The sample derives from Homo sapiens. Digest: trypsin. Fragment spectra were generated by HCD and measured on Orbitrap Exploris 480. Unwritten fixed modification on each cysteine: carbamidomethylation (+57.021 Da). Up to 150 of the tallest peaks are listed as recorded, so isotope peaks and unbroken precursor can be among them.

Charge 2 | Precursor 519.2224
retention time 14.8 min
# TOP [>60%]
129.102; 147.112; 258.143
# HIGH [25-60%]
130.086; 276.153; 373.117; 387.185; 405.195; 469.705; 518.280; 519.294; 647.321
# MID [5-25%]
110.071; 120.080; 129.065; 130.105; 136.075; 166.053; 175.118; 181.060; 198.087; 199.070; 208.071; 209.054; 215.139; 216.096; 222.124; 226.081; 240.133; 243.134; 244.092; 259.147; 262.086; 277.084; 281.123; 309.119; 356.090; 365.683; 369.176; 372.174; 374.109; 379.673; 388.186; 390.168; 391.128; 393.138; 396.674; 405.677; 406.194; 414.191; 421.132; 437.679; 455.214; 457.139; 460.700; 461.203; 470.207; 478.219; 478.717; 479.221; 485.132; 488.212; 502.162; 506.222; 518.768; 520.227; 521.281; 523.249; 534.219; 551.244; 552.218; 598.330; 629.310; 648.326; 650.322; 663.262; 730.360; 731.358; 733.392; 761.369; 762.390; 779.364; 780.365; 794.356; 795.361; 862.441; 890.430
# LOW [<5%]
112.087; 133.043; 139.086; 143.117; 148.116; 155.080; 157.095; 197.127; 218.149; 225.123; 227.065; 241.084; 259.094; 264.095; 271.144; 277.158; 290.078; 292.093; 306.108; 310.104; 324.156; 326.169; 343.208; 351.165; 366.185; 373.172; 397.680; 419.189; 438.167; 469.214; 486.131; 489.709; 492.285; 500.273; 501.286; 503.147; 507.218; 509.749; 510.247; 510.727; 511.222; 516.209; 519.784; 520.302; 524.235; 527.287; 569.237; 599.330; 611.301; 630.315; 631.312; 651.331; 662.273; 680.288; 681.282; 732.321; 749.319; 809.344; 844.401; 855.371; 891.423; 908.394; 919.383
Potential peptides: {"ENM[Oxidation]ELEEK": "near certain, 99%"}
Modifications: oxidation on M3
Calculated monoisotopic mass: 1036.4383 Da
Mass error: -7.7 ppm
Intensity explained: 43%
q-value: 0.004
Protein: SWI/SNF-related matrix-associated actin-dependent regulator of chromatin subfamily A member 5 (SMARCA5, O60264)
Residues: 1011-1018
Order not shown by the fragments: E4-L5
Peak labels: y1 = 147.112, y2 = 276.153, y3 = 405.195, y5 = 647.321, y6 = 794.356, y7 = 908.394, b2 = 244.092, b3 = 391.128, y1-H2O = 129.102, y1-NH3 = 130.086, y2-H2O = 258.143, y3-H2O = 387.185, y4-H2O = 500.273, y5-H2O = 629.310, y6-CH4SO = 730.360, y7-CH4SO = 844.401, b2-H2O = 226.081, b2-NH3 = 227.065, b3-H2O = 373.117, b4-H2O = 502.162, b4-NH3 = 503.147, a2 = 216.096, internal-ELE = 372.174, internal-M[Oxidation]EL = 390.168, y1-H2O+i = 130.105, y1+i = 148.116, y2-H2O+i = 259.147, y2+i = 277.158, y3-H2O+i = 388.186, y5-H2O+i = 630.315, y5+i = 648.326, y6-CH4SO+i = 731.358, y6+i = 795.361